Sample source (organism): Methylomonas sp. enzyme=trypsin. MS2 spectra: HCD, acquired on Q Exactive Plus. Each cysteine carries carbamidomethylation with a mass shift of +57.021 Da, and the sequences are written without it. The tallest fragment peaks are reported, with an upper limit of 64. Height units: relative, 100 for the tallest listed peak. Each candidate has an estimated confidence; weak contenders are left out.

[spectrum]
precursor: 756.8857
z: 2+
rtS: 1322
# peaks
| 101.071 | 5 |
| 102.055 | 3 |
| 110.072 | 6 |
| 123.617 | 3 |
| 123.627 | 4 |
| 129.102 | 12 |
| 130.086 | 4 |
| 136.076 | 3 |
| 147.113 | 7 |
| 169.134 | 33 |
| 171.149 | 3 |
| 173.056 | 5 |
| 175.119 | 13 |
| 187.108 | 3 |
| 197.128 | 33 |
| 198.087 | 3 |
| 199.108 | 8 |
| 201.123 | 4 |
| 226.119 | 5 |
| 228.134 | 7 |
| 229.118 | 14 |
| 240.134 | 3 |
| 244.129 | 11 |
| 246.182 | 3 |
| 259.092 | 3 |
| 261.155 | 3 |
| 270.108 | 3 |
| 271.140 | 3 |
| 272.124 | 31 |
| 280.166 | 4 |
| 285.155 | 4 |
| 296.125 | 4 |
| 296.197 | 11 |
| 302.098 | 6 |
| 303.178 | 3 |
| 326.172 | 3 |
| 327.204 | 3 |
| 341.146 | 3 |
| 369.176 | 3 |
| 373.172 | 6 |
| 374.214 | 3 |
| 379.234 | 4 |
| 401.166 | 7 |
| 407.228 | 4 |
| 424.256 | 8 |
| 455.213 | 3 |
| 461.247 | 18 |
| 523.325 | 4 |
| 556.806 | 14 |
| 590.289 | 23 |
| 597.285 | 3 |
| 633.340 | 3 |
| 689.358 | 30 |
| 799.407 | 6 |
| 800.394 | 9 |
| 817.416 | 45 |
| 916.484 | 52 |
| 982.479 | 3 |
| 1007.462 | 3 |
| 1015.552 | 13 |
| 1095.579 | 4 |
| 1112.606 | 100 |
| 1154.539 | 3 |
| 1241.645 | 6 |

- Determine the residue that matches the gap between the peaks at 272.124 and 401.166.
  For a gap of 129.042, the match is glutamate (E), with residue mass 129.043.

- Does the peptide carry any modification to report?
  No, none to report.

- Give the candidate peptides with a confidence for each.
  GDVEPVVQVESAQR [0.99]

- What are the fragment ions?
  y10 1112.606, y8 916.484, y7 817.416, PV-CO internal 169.134, PV internal 197.128, b3 272.124, y6 689.358, y5 590.289, y4 461.247, y10(2+) 556.806, VE internal 229.118, y9 1015.552, y1 175.119, PVV internal 296.197, a3 244.129, y7-NH3 800.394, PVVQ internal 424.256, b4 401.166, VQ internal 228.134, y11 1241.645, a4 373.172, y7-H2O 799.407, b2 173.056, Imm-Q 101.071, y10-NH3 1095.579, PVVQV internal 523.325, VE-CO internal 201.123, VEP internal 326.172, y3 374.214, b6 597.285, y2 303.178, Imm-E 102.055, VVQ internal 327.204